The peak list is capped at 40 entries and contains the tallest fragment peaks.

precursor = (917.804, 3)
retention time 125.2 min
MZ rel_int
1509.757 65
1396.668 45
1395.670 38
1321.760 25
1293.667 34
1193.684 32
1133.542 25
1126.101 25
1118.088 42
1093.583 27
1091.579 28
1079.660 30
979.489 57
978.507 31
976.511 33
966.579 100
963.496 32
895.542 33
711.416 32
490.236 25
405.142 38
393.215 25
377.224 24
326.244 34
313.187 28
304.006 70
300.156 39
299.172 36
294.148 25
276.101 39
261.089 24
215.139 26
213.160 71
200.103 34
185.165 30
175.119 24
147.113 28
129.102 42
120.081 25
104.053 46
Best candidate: AGM[Oxidation]ELAEVAQLITDTTKGEVMGIVMK (prob. 90%)
Molecular formula: C117H203N29O40S3
Explained intensity: 37%
Bonds covered: 8 of 25
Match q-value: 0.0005
Source protein: Flagellar hook-associated protein 2 (fliD, A0AAI8QGX7)
Location: 146-171
Taxon: Helicobacter cinaedi
Measured neutral mass: 2750.390 Da
Peaks accounted for:
y1 +K: 147.11
y3 +VM: 377.22
y9: 963.50
y10 +K: 1091.58
y12 +TT: 1293.67
y14 +TD: 1509.76
b3 +AGM[Oxidation]: 276.10
b4 +E: 405.14
y1-H2O: 129.10
b19-NH3^2: 979.49
VAQ internal: 299.17
AEV internal: 300.16
AQL internal: 313.19
immonium M: 104.05

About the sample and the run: Source organism: Helicobacter cinaedi CCUG 18818 = ATCC BAA-847. Digestion protease: trypsin. For these measurements the instrument was Q Exactive HF.